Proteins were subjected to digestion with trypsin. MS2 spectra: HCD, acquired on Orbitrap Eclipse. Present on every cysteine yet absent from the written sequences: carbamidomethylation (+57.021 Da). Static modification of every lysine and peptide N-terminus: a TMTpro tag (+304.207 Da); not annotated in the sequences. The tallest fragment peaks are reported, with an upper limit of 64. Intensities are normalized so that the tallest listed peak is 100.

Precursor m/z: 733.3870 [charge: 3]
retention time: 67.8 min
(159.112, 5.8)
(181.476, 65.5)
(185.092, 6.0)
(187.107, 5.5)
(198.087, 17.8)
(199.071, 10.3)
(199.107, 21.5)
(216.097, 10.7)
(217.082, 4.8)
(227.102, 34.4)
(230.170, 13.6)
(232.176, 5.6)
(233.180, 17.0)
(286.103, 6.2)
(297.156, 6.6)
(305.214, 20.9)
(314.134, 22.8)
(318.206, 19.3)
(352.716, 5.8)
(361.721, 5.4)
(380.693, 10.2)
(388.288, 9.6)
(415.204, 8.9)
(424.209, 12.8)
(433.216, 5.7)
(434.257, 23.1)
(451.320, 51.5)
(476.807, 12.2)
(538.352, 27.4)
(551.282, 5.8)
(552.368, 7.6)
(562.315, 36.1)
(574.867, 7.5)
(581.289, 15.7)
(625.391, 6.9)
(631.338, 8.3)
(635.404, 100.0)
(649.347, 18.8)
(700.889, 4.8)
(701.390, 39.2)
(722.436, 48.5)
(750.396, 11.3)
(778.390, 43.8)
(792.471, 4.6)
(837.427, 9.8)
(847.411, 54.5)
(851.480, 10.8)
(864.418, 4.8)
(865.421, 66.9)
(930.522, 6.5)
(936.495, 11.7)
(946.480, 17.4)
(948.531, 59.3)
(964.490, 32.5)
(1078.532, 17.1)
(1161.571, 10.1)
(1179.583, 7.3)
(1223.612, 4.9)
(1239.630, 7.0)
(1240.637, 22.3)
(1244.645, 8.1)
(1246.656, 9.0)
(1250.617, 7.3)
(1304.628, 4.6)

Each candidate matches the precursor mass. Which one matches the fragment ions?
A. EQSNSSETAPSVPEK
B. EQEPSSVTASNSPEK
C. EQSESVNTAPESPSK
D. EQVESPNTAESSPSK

Option C. Compare the matched b and y ions: 4 for A, 3 for B, 17 for C and 8 for D.

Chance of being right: 99%
Peak assignments: 159.11 is internal-SV-CO | 185.09 is internal-SP | 187.11 is internal-SV | 198.09 is internal-QS-H2O | 199.07 is internal-SE-H2O | 199.11 is internal-PE-CO | 216.10 is internal-QS | 217.08 is internal-SE | 227.10 is internal-PE | 305.21 is whole tag | 314.13 is internal-PES | 318.21 is y3++ | 352.72 is y4-H2O++ | 361.72 is y4++ | 434.26 is b1 | 451.32 is y1 | 538.35 is y2 | 562.32 is b2 | 631.34 is b3-H2O | 635.40 is y3 | 649.35 is b3 | 722.44 is y4 | 750.40 is a4 | 778.39 is b4 | 837.43 is a5 | 847.41 is b5-H2O | 851.48 is y5 | 865.42 is b5 | 930.52 is y6-H2O | 936.50 is a6 | 946.48 is b6-H2O | 948.53 is y6 | 964.49 is b6 | 1078.53 is b7 | 1161.57 is b8-H2O | 1179.58 is b8 | 1250.62 is b9